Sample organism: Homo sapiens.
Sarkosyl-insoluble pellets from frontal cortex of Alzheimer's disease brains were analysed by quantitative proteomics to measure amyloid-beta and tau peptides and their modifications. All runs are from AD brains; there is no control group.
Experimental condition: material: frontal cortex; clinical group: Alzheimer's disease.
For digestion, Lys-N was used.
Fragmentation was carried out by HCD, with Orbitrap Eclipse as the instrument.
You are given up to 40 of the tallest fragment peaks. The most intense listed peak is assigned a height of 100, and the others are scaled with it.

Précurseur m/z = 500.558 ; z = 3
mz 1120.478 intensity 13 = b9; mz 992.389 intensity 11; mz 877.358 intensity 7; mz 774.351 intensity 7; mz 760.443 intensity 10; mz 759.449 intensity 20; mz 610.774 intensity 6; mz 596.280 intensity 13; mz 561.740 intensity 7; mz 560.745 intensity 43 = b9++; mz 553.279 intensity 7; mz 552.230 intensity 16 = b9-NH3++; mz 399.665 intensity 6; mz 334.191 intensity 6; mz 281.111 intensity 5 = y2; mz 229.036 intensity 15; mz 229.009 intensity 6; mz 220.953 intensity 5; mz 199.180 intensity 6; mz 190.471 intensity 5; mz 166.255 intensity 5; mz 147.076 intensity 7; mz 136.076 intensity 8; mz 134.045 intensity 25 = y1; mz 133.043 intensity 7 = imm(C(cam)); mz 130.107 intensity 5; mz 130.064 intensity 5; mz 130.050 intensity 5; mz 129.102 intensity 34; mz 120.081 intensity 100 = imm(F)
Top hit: KDGTRWC[Carbamidomethyl]TDVFD
Assignment confidence: highly likely
Runners-up: n/a
PTMs: carbamidomethylation on C7
Elemental formula: C64H94N18O22S
Calculated mass: 1498.6511 Da
Precursor neutral mass: 1498.652 Da
Residues whose order the peaks leave open: K1-D9